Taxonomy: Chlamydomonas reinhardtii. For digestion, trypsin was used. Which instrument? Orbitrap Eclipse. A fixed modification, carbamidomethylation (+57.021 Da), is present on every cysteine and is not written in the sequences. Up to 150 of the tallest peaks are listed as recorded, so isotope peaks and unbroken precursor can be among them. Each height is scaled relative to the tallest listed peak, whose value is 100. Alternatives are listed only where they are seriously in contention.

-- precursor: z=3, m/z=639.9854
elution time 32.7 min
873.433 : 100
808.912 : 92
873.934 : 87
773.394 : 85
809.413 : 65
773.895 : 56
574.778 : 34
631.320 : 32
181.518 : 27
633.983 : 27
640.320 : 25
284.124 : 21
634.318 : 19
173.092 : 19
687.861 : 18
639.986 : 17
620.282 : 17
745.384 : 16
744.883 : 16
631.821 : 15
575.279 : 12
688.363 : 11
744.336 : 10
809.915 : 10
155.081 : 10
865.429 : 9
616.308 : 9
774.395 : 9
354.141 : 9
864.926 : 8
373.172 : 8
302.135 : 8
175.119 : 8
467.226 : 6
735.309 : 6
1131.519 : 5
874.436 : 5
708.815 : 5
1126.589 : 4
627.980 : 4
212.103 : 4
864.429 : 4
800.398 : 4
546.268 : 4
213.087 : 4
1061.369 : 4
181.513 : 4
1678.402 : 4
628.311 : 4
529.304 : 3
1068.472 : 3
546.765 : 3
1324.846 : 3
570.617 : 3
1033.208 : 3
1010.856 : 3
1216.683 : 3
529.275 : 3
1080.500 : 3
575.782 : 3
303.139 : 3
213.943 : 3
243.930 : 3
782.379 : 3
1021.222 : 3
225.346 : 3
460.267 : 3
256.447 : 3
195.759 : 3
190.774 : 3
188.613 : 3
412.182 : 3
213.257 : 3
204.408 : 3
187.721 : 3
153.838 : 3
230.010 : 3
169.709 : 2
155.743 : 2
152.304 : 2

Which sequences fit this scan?
ATEAGNLLGTRVDGCVER (confidence 99%)

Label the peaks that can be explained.
b2-H2O 155.081
b2 173.092
y1 175.119
b3-H2O 284.124
b3 302.135
b3 isotope 303.139
b4 373.172
b5-H2O 412.182
y9++ 546.268
y9++ isotope 546.765
y10++ 574.778
y10++ isotope 575.279
y10++ 2nd isotope 575.782
y17+++ 616.308
y5 620.282
y11++ 631.320
y11++ isotope 631.821
parent-H2O+++ 633.983
parent-H2O+++ isotope 634.318
parent+++ 639.986
parent+++ isotope 640.320
y12++ 687.861
y12++ isotope 688.363
y6 735.309
y13++ 744.883
y13++ isotope 745.384
y14++ 773.394
y14++ isotope 773.895
y14++ 2nd isotope 774.395
y15-NH3++ 800.398
y15++ 808.912
y15++ isotope 809.413
y15++ 2nd isotope 809.915
y16-H2O++ 864.429
y16-NH3++ 864.926
y16-NH3++ isotope 865.429
y16++ 873.433
y16++ isotope 873.934
y16++ 2nd isotope 874.436
y10-NH3 1131.519